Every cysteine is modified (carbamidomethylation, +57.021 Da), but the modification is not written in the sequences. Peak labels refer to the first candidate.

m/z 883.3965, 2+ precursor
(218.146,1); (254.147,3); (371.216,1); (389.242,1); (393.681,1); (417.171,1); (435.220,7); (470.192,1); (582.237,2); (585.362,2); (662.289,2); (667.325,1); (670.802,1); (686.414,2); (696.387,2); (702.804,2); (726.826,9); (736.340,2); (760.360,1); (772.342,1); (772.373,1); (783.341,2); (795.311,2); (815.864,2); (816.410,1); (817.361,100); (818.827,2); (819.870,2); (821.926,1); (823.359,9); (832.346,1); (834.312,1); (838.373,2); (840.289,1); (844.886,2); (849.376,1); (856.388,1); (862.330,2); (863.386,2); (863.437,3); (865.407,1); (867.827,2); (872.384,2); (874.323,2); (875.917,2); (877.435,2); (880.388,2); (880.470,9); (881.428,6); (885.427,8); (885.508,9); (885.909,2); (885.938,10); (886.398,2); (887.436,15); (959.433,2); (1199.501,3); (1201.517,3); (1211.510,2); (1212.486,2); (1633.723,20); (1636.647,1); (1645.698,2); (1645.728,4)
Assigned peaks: no assignments
Match: unknown
Neutral mass: 1764.778 Da

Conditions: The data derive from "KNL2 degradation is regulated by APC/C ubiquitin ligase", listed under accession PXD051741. Species: Arabidopsis thaliana. Recorded for this sample: extract: IgG bead affinity purification, in-gel tryptic digest. Digestion was done with trypsin. Acquired on maXis.